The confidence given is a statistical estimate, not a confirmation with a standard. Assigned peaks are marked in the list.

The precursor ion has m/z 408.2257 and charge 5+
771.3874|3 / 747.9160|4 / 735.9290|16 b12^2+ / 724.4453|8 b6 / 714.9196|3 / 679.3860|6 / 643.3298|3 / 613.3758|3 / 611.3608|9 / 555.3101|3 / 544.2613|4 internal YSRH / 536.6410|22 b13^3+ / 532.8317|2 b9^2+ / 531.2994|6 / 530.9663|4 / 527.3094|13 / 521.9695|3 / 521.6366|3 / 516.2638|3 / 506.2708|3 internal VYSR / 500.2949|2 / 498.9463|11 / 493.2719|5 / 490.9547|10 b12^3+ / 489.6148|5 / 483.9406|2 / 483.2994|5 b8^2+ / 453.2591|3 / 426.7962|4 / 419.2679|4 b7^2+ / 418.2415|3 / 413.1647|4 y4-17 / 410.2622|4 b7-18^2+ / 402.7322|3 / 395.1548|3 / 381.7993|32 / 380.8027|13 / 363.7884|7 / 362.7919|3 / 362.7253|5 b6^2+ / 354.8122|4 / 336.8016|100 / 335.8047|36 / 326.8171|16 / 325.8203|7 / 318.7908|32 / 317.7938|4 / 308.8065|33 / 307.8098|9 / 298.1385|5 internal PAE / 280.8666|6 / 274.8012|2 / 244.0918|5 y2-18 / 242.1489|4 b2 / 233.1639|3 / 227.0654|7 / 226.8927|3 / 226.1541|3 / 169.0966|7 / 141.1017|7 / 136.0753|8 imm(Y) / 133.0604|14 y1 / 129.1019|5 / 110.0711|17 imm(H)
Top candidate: IQRTPKIQVYSRHPAEN
Confidence: firm
Other contenders: nothing close
Modified residues: none; Chemical formula: C89H145N29O26; Backbone bonds with an ion: 8 of 16; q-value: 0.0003; From protein: Beta-2-microglobulin (B2M, P61769); Location: 21-37; Protein's organism: Homo sapiens; Measured neutral mass: 2036.092 Da; Order not fixed by the main ion series: I1-Q2, R3-K6, Y10-R12, P14-E16

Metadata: Sampled organism(s): Homo sapiens. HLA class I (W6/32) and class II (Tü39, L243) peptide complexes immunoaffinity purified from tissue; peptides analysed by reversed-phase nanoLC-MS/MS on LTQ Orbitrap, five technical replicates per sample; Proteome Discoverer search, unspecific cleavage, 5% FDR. The sample: material: tumor tissue; clinical group: clear cell renal cell carcinoma; extract: HLA class II peptides (Tü39 and L243 immunoprecipitation). Protease: none. The fragmentation method was HCD, and the measurements were made on LTQ Orbitrap.